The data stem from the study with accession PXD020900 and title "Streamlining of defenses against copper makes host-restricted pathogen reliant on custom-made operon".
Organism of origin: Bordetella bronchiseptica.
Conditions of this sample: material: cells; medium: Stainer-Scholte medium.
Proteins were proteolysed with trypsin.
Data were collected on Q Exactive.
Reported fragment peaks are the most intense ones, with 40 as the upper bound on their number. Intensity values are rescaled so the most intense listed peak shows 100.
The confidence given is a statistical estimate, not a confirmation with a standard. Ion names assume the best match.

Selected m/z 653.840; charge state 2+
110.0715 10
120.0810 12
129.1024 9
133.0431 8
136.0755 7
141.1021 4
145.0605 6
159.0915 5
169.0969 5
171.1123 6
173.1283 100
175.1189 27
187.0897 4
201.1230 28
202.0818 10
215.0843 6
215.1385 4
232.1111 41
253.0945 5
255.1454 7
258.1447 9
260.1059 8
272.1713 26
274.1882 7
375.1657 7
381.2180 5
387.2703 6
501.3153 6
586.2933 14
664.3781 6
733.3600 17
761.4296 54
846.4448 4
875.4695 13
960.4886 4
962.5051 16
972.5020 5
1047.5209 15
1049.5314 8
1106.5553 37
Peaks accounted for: 175.1189 [y1 +R], 274.1882 [y2 +V], 387.2703 [y3 +L], 501.3153 [y4 +N], 664.3781 [y5 +Y], 761.4296 [y6 +P], 381.2180 [y6++], 875.4695 [y7 +N], 962.5051 [y8 +S], 1049.5314 [y9 +S], 1106.5553 [y10 +G], 201.1230 [b2 +SL], 258.1447 [b3 +G], 173.1283 [a2], 145.0605 [int(GS)], 171.1123 [int(LG)], 202.0818 [int(SN)], 375.1657 [int(NPY)], 136.0755 [imm. Y]
Proposed sequence: SLGSSNPYNLVR
Estimated confidence: near certain, 99%
Mods: none; Chemical formula: C56H91N17O19; Theoretical neutral mass: 1305.6677 Da; Cleavages seen: 10 of 11; Protein: Small ribosomal subunit protein uS5 (rpsE, Q7WRA6); Measured neutral mass: 1305.665 Da